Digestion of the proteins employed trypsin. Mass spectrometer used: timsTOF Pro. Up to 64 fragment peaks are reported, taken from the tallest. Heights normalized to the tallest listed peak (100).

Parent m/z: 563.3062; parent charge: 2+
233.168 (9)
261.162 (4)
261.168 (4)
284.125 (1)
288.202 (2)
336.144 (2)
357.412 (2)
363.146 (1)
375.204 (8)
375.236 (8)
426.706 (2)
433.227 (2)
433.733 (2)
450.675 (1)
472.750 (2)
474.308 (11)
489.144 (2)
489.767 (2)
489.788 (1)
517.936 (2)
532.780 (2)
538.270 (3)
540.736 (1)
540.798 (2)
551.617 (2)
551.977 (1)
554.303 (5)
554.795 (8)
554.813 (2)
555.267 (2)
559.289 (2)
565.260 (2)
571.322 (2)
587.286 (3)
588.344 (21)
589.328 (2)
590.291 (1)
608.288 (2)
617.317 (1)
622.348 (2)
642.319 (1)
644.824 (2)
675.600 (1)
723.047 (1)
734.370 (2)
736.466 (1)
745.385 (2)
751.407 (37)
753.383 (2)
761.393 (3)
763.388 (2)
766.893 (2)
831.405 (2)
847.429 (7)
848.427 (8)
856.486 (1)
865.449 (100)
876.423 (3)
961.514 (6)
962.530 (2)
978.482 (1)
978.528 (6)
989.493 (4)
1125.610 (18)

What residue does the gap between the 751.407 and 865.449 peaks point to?
The residue mass of asparagine (N) is 114.043, which matches the gap of 114.042.

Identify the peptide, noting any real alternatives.
FLNYNVSIR
ID confidence: near certain
Other possibilities: none close

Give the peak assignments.
ion	m/z
y7	865.449
y6	751.407
y5	588.344
y4	474.308
a2	233.168
y7-17	848.427
b3	375.204
y3	375.236
precursor-17^2	554.795
y7-18	847.429
y8-17	961.514
y8	978.528
precursor-18^2	554.303
b2	261.162
b4	538.270
y6-17	734.370
y8^2	489.767
y7^2 13C	433.733
y7^2	433.227
y5-17	571.322
y2	288.202

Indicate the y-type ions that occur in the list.
y2, y3, y4, y5, y6, y7 and y8.